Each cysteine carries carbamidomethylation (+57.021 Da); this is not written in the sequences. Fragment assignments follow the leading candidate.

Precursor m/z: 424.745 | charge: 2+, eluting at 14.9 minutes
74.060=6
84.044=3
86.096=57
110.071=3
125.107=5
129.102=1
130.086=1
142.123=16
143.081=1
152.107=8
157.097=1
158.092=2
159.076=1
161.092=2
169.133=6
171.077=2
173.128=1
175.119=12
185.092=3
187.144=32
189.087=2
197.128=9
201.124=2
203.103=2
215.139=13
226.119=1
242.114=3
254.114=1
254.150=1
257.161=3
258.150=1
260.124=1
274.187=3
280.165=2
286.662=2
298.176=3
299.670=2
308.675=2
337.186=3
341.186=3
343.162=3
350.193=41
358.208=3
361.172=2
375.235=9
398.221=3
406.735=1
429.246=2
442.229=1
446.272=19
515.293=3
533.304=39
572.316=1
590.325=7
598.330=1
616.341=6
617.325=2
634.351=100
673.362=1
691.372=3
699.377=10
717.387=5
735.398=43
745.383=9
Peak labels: 74.060 imm. T | 86.096 imm. L/I | 158.092 y1-NH3 | 159.076 int(SA) | 161.092 int(TS-CO) | 171.077 int(TS-H2O) | 173.128 int(TV-CO) | 175.119 y1 | 185.092 int(TT-H2O) | 187.144 a2 | 189.087 int(TS) | 197.128 b2-H2O | 201.124 int(TV) | 203.103 int(TT) | 215.139 b2 | 242.114 int(TSA-H2O) | 257.161 y2-NH3 | 258.150 y5-H2O^2 | 260.124 int(TSA) | 274.187 y2 | 298.176 b3-H2O | 308.675 y6-H2O^2 | 358.208 y3-NH3 | 361.172 int(TTSA) | 375.235 y3 | 429.246 y4-NH3 | 446.272 y4 | 515.293 y5-H2O | 533.304 y5 | 616.341 y6-H2O | 617.325 y6-NH3 | 634.351 y6 | 717.387 y7-H2O | 735.398 y7
Proposed sequence: LTTSATVR (firm)
Calculated monoisotopic mass: 847.4763 Da; Explained intensity: 74%; Protein: Transmembrane protein (TGME49_215980, A0A125YHJ4); Location: 103-110; Species: Toxoplasma gondii; Stretches of unproven order: none

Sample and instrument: Origin (species): Toxoplasma gondii ME49. Sample details: strain: ME49; extract: in-gel tryptic digest. The proteins underwent trypsin digestion. The spectra were recorded on Orbitrap Eclipse.